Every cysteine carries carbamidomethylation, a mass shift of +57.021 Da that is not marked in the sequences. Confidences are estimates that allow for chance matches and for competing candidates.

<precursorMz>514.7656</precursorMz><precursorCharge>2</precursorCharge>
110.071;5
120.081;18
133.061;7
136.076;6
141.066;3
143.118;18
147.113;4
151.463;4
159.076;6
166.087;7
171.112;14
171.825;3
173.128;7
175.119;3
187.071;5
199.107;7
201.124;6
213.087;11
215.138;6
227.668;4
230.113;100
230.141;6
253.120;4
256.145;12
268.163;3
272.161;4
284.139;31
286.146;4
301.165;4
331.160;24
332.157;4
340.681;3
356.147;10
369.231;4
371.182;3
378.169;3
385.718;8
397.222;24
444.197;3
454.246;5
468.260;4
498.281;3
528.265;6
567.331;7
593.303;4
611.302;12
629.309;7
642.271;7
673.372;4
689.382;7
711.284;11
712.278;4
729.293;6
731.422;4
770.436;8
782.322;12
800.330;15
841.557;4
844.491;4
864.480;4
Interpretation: VAPWIMTPN
Match probability: 99%
Close rivals: none close
PTMs: none | Error: +0.5 ppm | Bond coverage: 7 of 8 | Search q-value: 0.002 | Protein: Protein-arginine deiminase type-4 (PADI4, Q9UM07) | Residues: 293-301 | Species: Homo sapiens | Observed mass: 1027.517 Da | Termini: one end was not made by the enzyme
Fragment assignments:
133.061	y(1) +N
230.113	y(2) +P
331.160	y(3) +T
171.112	b(2) +VA
268.163	b(3) +P
454.246	b(4) +W
567.331	b(5) +I
213.087	y(2)-NH3
444.197	y(4)-H2O
143.118	a(2)
397.222	int PWI
468.260	int APWI
528.265	int PWIM
629.309	int PWIMT

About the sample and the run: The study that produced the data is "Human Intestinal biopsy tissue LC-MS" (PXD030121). The sample was taken from Homo sapiens. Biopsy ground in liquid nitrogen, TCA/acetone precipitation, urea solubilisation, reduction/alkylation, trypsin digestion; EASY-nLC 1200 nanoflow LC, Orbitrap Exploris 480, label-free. Sample details: material: colon biopsy tissue; clinical group: severe ulcerative colitis; treatment: none (no infliximab history). Proteolytic enzyme: trypsin. Run on Orbitrap Exploris 480, fragmented with HCD.